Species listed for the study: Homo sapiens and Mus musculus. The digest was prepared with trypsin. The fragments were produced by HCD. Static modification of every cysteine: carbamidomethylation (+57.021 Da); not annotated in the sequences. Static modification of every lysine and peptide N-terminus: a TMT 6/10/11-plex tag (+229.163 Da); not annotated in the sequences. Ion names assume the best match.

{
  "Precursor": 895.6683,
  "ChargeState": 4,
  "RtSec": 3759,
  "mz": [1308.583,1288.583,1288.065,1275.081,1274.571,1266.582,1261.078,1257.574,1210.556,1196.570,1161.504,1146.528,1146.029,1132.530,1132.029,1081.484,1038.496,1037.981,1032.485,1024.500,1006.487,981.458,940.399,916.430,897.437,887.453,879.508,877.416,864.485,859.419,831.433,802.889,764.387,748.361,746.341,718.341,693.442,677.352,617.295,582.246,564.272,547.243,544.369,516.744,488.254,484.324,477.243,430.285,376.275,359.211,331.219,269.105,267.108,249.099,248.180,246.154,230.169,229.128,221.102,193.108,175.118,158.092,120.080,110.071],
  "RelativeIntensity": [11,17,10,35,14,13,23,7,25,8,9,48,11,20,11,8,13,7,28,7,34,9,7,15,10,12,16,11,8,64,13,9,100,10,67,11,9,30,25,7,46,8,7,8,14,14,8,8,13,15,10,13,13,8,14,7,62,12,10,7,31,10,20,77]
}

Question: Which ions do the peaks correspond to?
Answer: y1 = 175.118, y2 = 246.154, y5 = 477.243, y6 = 564.272, y7 = 677.352, y8 = 764.387, y10 = 1032.485, y10++ = 516.744, b1 = 359.211, b2 = 488.254, b3 = 617.295, b4 = 746.341, b5 = 859.419, b6 = 1006.487, b11++ = 802.889, b14++ = 981.458, b15++ = 1037.981, b17++ = 1146.029, b19++ = 1274.571, y1-NH3 = 158.092, y2-NH3 = 229.128, y6-NH3 = 547.243, y9-H2O = 877.416, a1 = 331.219, a4 = 718.341, internal EH-H2O = 249.099, internal EH = 267.108, internal HM = 269.105, immonium H = 110.071, immonium F = 120.080, whole tag = 230.169, b19++ 13C = 1275.081

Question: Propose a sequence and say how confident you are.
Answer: EEEELFPESERPEMLSEQEHMSISGSSAR
Chance of being right: 99%

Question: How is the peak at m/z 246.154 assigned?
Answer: m/z 246.154 corresponds to y2, i.e. the last 2 residues (AR), charge 1+.

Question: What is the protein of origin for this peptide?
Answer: Poly(U)-binding-splicing factor PUF60 (PUF60, Q9UHX1, Homo sapiens), residues 420 to 448 (not unique: other genes encoding it, 1).

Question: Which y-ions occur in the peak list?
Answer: y1, y2, y5, y6, y7, y8 and y10.

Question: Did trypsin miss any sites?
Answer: None present.